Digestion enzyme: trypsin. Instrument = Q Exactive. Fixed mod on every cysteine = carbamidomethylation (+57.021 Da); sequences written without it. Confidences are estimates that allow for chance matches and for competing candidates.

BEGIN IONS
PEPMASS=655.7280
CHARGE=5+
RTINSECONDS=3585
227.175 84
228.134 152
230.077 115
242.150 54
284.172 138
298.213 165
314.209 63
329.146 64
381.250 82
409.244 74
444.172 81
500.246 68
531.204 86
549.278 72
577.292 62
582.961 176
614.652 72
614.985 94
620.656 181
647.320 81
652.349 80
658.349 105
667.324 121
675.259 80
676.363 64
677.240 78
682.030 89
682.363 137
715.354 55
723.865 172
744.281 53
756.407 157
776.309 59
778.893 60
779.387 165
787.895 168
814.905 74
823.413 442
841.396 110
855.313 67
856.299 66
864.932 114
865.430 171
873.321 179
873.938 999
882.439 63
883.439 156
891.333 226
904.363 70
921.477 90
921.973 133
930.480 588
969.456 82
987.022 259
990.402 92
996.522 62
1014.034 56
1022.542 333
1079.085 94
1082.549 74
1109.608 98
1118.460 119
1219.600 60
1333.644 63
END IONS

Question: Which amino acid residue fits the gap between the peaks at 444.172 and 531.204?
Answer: The residue mass of serine (S) is 87.032, which matches the gap of 87.032.

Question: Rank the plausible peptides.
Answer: DVNDSGSSEVQIALLTAQINHLQGHFSEHK
Match confidence: very strong

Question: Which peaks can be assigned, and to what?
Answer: int(LL) (227.175); int(VQ) (228.134); int(ND) (230.077); int(QI) (242.150); y2 (284.172); int(IAL) (298.213); b3 (329.146); b4 (444.172); y4 (500.246); b5 (531.204); y14+++ (549.278); y15+++ (582.961); y16+++ (620.656); y5 (647.320); y17+++ (658.349); y11++ (667.324); b7 (675.259); y18+++ (682.030); y18+++ isotope (682.363); y12-NH3++ (715.354); y12++ (723.865); b8-H2O (744.281); y13-H2O++ (778.893); y13-NH3++ (779.387); y13++ (787.895); y14-NH3++ (814.905); y14++ (823.413); y7 (841.396); y15-H2O++ (864.932); y15-NH3++ (865.430); b9-H2O (873.321); y15++ (873.938); b9 (891.333); y16-H2O++ (921.477); y16-NH3++ (921.973); y16++ (930.480); y8 (969.456); y17++ (987.022); b10 (990.402); y18-NH3++ (1014.034); y18++ (1022.542); y19++ (1079.085); y9 (1082.549); b11 (1118.460); y10 (1219.600); y11 (1333.644)

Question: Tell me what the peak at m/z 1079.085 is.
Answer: What appears at m/z 1079.085 is y19++, namely the last 19 residues (IALLTAQINHLQGHFSEHK), charge 2+.

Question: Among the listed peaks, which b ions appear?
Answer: b3, b4, b5, b7, b9, b10 and b11.

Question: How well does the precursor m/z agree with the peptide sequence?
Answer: Taking 655.7276 as the calculated m/z, the error equals +0.7 ppm.

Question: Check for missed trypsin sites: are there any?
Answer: No site was missed.